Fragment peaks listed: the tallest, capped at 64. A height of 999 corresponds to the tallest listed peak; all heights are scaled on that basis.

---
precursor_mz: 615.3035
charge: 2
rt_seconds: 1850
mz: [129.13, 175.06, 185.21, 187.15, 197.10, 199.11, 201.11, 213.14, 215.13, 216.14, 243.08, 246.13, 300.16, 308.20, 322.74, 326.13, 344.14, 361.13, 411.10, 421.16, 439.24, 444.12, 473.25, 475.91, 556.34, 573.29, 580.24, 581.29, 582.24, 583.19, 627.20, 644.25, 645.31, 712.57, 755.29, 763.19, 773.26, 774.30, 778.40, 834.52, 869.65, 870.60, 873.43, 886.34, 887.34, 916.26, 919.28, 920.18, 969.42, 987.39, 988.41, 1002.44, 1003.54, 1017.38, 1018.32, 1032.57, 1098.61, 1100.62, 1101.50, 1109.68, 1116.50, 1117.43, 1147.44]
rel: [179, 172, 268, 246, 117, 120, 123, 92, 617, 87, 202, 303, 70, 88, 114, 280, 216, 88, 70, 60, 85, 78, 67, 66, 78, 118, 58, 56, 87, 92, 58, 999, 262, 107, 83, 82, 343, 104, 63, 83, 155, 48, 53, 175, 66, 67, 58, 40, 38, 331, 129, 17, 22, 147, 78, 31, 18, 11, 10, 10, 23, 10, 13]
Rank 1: EITLEPADN(deam)AR
Assignment confidence: very high
Modifications: deamidation on N9 | Calculated monoisotopic mass: 1228.5935 Da | Share of listed intensity explained: 59% | Bond coverage: 7 of 10 | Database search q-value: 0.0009 | Neutral mass: 1228.592 Da
Ions assigned: 175.06 (y_1), 246.13 (y_2), 361.13 (y_3), 644.25 (y_6), 322.74 (y_6++), 773.26 (y_7), 886.34 (y_8), 444.12 (y_8++), 987.39 (y_9), 243.08 (b_2), 344.14 (b_3), 627.20 (y_6-NH3), 755.29 (y_7-H2O), 969.42 (y_9-H2O), 326.13 (b_3-H2O), 439.24 (b_4-H2O), 215.13 (a_2), 645.31 (y_6 iso1), 774.30 (y_7 iso1), 887.34 (y_8 iso1), 988.41 (y_9 iso1)

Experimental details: Enzyme used for proteolysis: trypsin. Instrument: Orbitrap Fusion (fragmentation by HCD). The fragment scans are low resolution (about ±0.5 m/z).